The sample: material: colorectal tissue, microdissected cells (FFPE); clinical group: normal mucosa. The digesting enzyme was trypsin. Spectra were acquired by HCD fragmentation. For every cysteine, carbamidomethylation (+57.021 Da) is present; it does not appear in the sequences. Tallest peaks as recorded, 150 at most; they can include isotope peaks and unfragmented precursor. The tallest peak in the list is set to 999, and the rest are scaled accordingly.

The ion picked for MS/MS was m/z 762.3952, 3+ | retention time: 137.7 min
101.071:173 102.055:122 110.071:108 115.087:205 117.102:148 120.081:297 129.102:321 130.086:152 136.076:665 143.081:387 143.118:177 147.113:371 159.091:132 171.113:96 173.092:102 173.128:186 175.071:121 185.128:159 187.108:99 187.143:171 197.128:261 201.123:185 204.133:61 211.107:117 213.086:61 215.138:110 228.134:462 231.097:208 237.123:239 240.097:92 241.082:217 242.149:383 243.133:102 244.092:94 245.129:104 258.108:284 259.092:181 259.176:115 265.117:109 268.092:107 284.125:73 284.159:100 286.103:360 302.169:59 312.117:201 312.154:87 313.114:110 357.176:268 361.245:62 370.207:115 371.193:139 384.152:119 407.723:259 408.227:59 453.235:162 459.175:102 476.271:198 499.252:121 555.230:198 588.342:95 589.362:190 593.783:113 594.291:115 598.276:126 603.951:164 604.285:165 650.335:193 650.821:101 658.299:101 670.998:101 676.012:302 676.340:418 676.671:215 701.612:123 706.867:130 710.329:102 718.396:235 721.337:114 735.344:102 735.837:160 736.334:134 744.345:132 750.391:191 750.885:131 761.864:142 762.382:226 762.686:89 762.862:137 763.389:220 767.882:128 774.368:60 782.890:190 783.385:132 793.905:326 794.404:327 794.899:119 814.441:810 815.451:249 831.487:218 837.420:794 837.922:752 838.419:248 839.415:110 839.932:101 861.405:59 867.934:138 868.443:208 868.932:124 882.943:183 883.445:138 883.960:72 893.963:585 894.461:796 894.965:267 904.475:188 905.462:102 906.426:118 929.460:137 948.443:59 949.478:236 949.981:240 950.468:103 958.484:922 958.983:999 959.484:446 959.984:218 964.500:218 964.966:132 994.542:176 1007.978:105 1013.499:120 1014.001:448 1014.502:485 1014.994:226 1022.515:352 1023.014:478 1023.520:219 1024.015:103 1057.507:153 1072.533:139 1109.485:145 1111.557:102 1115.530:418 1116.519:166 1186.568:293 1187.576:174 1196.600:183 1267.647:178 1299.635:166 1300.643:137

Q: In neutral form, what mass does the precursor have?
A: Neutral mass = 3 × (m/z − 1.00728) = 2284.164 Da.

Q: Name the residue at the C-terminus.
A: Lysine, i.e. K.

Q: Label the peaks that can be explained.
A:
y1 +K: 147.113
y5: 588.342
y7 +PE: 814.441
y7++: 407.723
y8 +D: 929.460
y10 +GE: 1115.530
y11 +A: 1186.568
y11++: 593.783
y12++ +L: 650.335
y13++ +I: 706.867
y14++ +S: 750.391
y15++ +S: 793.905
y16++ +S: 837.420
y17++ +L: 893.963
y18++ +E: 958.484
y19++ +Q: 1022.515
b2 +AA: 143.081
b3 +V: 242.149
b4 +Q: 370.207
b5 +E: 499.252
y1-H2O: 129.102
y1-NH3: 130.086
y18-H2O++: 949.478
y19-H2O++: 1013.499
y19-NH3++: 1014.001
a2: 115.087
int(AGE-H2O): 240.097
int(AGE): 258.108
int(VQE): 357.176
int(QEL): 371.193
imm(Q): 101.071
imm(E): 102.055
y7++ isotope: 408.227
y15++ isotope: 794.404
y15++ 2nd isotope: 794.899
y7 isotope: 815.451
y16++ isotope: 837.922
y16++ 2nd isotope: 838.419
y17++ isotope: 894.461
y17++ 2nd isotope: 894.965
y18-H2O++ isotope: 949.981
y18++ isotope: 958.983
y18++ 2nd isotope: 959.484
y18++ 3rd isotope: 959.984
y19-NH3++ isotope: 1014.502
y19++ isotope: 1023.014
y19++ 2nd isotope: 1023.520
y19++ 3rd isotope: 1024.015
y11 isotope: 1187.576

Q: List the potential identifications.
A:
1. AAVQELSSSILAGEDPEERGVK (prob. 0.99)

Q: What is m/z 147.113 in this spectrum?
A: Identity of m/z 147.113: y1 - the last residue (K), charge 1+.

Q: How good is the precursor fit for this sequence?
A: Calculation gives m/z 762.3922, hence an error of +4.0 ppm.

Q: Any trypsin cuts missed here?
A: The number of missed sites is 1: after R19.